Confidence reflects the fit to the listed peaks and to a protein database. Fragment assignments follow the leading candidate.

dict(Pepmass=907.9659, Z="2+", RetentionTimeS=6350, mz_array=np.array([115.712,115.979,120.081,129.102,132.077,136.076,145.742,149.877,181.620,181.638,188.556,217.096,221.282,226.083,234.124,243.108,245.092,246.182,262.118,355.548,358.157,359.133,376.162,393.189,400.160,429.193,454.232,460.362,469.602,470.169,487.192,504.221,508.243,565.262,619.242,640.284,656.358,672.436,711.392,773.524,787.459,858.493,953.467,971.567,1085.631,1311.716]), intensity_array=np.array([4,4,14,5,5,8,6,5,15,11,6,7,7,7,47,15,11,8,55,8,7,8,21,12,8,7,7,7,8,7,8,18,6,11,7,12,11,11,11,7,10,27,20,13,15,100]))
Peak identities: 120.08 = F immonium, 129.10 = y1-H2O+, 234.12 = a2+, 243.11 = internal-NQ, 245.09 = b2-NH3+, 246.18 = y2+, 262.12 = b2+, 358.16 = b3-H2O+, 359.13 = b3-NH3+, 376.16 = b3+, 454.23 = internal-PENL, 487.19 = b4-NH3+, 504.22 = b4+, 656.36 = y12++, 672.44 = y6+, 711.39 = y13-H2O++, 787.46 = y7+, 858.49 = y8+, 971.57 = y9+, 1085.63 = y10+, 1311.72 = y12+
Call: NFNQPENLADLEALVK
Confidence in the match: confident
PTMs: none; Chemical formula: C80H127N21O27; Calculated mass: 1813.9210 Da; Intensity explained: 67%; Source protein: L-galactono-1,4-lactone dehydrogenase, mitochondrial (GLDH, Q9SU56); Protein's organism: Arabidopsis thaliana; Observed mass: 1813.917 Da; Order not shown by the fragments: N1-F2, P5-E6, L11-L14, V15-K16

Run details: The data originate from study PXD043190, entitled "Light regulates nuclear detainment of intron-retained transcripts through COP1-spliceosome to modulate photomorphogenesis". The specimen is from Arabidopsis thaliana. Sample conditions: genotype: DCS2 overexpression (YFP tag); treatment: immunoprecipitation bait DCS2 (YFP tag). Cleaved with trypsin. Recorded with HCD fragmentation (instrument: Orbitrap Fusion).